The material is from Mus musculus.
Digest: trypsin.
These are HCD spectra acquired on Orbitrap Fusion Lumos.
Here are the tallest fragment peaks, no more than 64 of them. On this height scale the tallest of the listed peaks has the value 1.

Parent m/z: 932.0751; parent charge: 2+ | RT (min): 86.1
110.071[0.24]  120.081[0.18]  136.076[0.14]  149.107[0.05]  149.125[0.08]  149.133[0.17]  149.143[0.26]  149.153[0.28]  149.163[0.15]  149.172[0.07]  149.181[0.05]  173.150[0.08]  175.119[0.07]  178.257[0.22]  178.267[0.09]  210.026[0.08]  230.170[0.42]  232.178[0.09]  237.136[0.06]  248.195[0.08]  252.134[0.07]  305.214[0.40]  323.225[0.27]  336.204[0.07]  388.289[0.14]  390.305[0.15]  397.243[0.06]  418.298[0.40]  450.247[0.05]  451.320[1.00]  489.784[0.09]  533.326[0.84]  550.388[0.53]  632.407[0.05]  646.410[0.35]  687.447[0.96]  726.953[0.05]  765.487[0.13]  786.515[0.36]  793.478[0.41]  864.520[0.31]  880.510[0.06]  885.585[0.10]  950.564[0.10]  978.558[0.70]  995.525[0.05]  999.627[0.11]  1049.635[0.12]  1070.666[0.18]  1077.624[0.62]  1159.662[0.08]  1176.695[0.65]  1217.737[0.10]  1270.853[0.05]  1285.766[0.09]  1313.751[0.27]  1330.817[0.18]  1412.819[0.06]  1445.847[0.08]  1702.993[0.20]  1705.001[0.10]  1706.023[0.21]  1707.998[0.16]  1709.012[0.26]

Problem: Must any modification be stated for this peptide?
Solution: Yes, the peptide is modified: a TMTpro tag on the N-terminus and a TMTpro tag on K11.

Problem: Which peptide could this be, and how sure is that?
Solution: [TMTpro]-LDLFANVVHVK[TMTpro] (0.99)

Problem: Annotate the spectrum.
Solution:
451.320  y1
687.447  y3
533.326  b2
978.558  b6
1176.695  b8
1077.624  b7
550.388  y2
793.478  b4
418.298  b1
305.214  tag ion
786.515  y4
646.410  b3
864.520  b5
1313.751  b9
110.071  immonium H
120.081  immonium F
1330.817  y9
1070.666  y7
390.305  a1
765.487  a4
1049.635  a7
999.627  y6
885.585  y5
1217.737  y8
950.564  a6
1285.766  a9
1159.662  b8-NH3
1445.847  y10
336.204  internal-VVH
237.136  internal-VH
1412.819  b10
450.247  internal-NVVH

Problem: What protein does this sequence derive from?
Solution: Isocitrate dehydrogenase [NAD] subunit, mitochondrial (Idh3b, Q91VA7), residues 135 to 145.

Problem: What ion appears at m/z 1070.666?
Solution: The ion y7 accounts for m/z 1070.666: the last 7 residues (ANVVHVK), charge 1+.

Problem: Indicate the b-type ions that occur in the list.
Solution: b1, b2, b3, b4, b5, b6, b7, b8, b9 and b10.